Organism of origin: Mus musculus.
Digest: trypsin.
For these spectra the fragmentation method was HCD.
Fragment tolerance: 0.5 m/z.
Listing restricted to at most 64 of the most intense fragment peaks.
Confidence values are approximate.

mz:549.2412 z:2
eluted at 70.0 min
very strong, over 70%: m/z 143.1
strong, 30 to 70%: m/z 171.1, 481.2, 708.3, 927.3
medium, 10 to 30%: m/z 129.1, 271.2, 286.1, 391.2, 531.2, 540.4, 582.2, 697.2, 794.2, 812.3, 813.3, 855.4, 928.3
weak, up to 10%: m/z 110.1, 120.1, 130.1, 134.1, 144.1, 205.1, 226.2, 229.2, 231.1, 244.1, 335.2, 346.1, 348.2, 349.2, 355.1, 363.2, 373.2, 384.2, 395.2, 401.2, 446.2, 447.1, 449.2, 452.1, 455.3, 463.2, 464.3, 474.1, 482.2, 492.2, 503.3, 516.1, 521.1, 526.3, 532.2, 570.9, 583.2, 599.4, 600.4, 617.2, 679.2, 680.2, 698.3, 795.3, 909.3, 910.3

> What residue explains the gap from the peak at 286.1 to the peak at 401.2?
Between the peaks lies a gap of 115.1, matching aspartate (D), for which the residue mass is 115.0.

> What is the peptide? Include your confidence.
GLDDDTPLHD (0.99)

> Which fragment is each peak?
134.1 = y1 +D, 271.2 = y2 +H, 384.2 = y3 +L, 481.2 = y4 +P, 582.2 = y5 +T, 697.2 = y6 +D, 812.3 = y7 +D, 927.3 = y8 +D, 171.1 = b2 +GL, 286.1 = b3 +D, 401.2 = b4 +D, 516.1 = b5 +D, 617.2 = b6 +T, 463.2 = y4-H2O, 794.2 = y7-H2O, 909.3 = y8-H2O, 143.1 = a2, 373.2 = a4, 540.4 = precursor-H2O^2, 110.1 = immonium H, 482.2 = y4 isotope, 583.2 = y5 isotope, 698.3 = y6 isotope, 795.3 = y7-H2O isotope, 813.3 = y7 isotope, 910.3 = y8-H2O isotope, 928.3 = y8 isotope

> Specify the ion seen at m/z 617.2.
The peak at m/z 617.2 is the ion b6, which here means the first 6 residues (GLDDDT), charge 1+.

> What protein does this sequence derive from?
Ankyrin repeat domain-containing protein 11 (Ankrd11, E9Q4F7), residues 231 to 240; the same sequence is also encoded elsewhere (other genes: 1).

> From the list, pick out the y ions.
y1, y2, y3, y4, y5, y6, y7 and y8.

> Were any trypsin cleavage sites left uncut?
Missed cleavages: none.